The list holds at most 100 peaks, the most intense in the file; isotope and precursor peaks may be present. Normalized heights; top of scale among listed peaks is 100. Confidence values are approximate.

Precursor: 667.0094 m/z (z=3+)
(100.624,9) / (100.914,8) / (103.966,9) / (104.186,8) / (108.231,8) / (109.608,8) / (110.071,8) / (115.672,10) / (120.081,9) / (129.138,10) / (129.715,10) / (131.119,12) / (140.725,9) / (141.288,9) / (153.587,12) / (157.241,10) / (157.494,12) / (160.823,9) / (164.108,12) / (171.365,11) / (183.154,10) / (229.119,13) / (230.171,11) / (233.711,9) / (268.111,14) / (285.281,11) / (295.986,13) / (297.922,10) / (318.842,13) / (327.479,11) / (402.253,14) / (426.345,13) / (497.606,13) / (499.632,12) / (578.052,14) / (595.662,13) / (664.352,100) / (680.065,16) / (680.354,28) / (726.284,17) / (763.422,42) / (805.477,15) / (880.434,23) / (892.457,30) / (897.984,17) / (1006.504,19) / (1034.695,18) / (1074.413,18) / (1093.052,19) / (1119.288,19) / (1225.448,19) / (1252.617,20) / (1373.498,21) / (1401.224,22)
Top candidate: [TMT6plex]-ATFDVENLAEFMIGGR (prob. 90%)
Modified residues: a TMT 6/10/11-plex tag on the N-terminus
Chemical formula: C86[13C]4H140N21[15N]O27S
Calculated monoisotopic mass: 1998.0084 Da
Precursor mass error: -1.0 ppm
Explained intensity: 34%
Bond coverage: 7 of 15
Measured neutral mass: 1998.006 Da
Marked peaks:
120.08	imm F
129.14	reporter ion
230.17	intact tag
402.25	b(2)
664.35	b(4)
680.35	y(6)
763.42	b(5)
880.43	y(8)
892.46	b(6)
1006.50	b(7)

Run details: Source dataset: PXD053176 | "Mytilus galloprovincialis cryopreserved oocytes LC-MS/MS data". The sample was sourced from Mytilus galloprovincialis. Recorded for this sample: material: oocytes; multiplexed conditions: seawater control, DMSO 1.5 M, ethylene glycol 1.5 M, each cryoprotectant with flash freezing or monitored slow freezing; fraction: 6. The peptides come from proteins digested with trypsin. Data acquired on LTQ Orbitrap Elite.